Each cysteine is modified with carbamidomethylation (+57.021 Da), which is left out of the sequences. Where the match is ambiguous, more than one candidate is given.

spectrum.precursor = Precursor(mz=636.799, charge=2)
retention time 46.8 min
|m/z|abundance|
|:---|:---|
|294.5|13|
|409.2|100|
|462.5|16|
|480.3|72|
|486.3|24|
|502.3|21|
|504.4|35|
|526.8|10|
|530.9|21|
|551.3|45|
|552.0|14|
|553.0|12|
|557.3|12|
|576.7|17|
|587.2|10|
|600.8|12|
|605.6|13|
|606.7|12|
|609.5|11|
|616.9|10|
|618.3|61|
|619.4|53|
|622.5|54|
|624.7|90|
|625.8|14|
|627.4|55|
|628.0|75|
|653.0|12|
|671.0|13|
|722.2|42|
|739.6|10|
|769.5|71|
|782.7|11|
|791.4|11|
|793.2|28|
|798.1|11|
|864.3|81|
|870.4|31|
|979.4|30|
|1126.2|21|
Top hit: [Gln->pyro-Glu]-QGAYTFAAADFK (near certain)
Chemical formula: C60H81N13O18; Cleavages seen: 7 of 11; Order taken from the database: Q1-Y4, F11-K12
Fragment assignments: 409.2 is y_3 | 480.3 is y_4 | 486.3 is b_5-H2O | 504.4 is b_5 | 551.3 is y_5 | 622.5 is y_6 | 628.0 is parent-H2O++ | 722.2 is b_7 | 769.5 is y_7 | 793.2 is b_8 | 864.3 is b_9 | 870.4 is y_8 | 979.4 is b_10

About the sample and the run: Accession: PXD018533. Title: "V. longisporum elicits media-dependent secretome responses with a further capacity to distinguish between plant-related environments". The sample was sourced from Verticillium longisporum. Recorded for this sample: strain: Vl43; material: culture supernatant (exoproteome); medium: simulated xylem medium; time: 4 days in test medium after 4 days pre-culture. Protease: trypsin. The peptide ions were fragmented by CID; the mass spectrometer was LTQ Orbitrap Velos. Low-resolution MS/MS; allow 0.5 m/z on fragment masses.